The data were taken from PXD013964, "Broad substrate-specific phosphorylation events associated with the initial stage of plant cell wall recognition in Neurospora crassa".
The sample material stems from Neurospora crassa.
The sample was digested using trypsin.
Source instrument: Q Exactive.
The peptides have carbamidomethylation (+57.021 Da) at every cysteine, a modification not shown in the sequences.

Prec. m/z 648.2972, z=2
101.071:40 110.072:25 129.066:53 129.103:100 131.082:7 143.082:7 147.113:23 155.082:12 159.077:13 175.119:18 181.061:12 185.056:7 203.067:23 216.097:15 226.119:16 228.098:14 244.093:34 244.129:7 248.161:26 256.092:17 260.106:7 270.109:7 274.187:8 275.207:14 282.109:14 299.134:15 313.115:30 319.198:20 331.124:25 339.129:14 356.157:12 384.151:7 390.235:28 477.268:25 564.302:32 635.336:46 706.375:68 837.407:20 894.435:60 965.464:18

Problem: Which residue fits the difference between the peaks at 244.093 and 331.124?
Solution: Gap 87.031: serine (S), residue mass 87.032.

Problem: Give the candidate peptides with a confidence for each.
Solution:
1. GADSAGMAASSAATK	99%

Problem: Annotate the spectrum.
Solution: 129.103 (y1-H2O); 706.375 (y8); 894.435 (y10); 129.066 (b2); 635.336 (y7); 101.071 (a2); 244.093 (b3); 564.302 (y6); 313.115 (b4-H2O); 390.235 (y4); 248.161 (y2); 477.268 (y5); 331.124 (b4); 147.113 (y1); 203.067 (DS internal); 837.407 (y9); 319.198 (y3); 965.464 (y11); 226.119 (AAT-H2O internal); 216.097 (a3); 159.077 (SA internal); 384.151 (b5-H2O); 185.056 (DS-H2O internal); 131.082 (SA-CO internal); 244.129 (AAT internal); 143.082 (AA internal); 260.106 (AGM internal)

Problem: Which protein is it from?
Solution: Large ribosomal subunit protein uL14m (mrpl38, Q7SBJ8), residues 46 to 60.